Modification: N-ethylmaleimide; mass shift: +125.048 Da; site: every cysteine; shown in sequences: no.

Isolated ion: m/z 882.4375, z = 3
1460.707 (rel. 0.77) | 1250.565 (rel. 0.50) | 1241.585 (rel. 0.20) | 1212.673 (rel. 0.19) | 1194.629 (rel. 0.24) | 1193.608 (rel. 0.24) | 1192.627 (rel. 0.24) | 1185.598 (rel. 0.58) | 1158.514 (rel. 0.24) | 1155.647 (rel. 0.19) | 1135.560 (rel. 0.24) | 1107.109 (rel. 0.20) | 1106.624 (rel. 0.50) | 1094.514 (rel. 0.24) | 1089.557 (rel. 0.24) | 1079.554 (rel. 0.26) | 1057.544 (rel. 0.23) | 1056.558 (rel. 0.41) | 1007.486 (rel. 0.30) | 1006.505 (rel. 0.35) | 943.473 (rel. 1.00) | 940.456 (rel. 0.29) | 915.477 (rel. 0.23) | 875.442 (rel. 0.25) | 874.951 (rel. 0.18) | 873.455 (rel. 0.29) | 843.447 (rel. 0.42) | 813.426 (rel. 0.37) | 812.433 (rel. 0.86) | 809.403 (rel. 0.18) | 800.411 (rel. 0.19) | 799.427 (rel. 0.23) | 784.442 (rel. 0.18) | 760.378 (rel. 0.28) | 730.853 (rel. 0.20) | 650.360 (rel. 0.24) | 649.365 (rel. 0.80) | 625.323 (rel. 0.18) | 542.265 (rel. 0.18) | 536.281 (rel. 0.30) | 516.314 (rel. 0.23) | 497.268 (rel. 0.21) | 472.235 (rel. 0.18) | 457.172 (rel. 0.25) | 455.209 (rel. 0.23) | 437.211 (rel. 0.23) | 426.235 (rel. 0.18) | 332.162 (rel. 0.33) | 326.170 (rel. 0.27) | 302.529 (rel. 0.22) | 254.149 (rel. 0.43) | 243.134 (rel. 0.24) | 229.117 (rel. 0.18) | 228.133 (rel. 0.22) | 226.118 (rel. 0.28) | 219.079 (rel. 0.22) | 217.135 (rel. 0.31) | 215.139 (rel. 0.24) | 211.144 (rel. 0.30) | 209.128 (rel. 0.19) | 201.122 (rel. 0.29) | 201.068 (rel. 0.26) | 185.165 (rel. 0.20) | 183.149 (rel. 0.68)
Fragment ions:
516.31: y4
843.45: y6 +CV
1006.51: y7 +Y
1135.56: y8 +E
1250.57: y9 +D
1460.71: y11 +PI
730.85: y11(2+)
437.21: b4
536.28: b5 +V
649.37: b6 +I
812.43: b7 +Y
943.47: b8 +M
472.24: b8(2+)
1056.56: b9 +I
1185.60: b10 +E
1241.59: b20-NH3(2+)
915.48: a8
326.17: int PID
Peptide call: HGLEVIYMIEPIDEYCVQQLK (firm)
Modifications: only the fixed ones | Chemical formula: C120H185N27O36S2 | Monoisotopic mass: 2644.2917 Da | Precursor error: -0.4 ppm | Backbone bonds with an ion: 12 of 20 | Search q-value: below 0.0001 | Observed mass: 2644.291 Da

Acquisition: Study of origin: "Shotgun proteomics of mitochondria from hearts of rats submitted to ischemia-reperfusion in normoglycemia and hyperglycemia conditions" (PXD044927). Taxonomy: Rattus norvegicus. Recorded for this sample: material: cardiac mitochondria; treatment: ex vivo ischemia-reperfusion; medium: hyperglycemic Krebs-Henseleit buffer. Protease: trypsin. Source instrument: Q Exactive HF.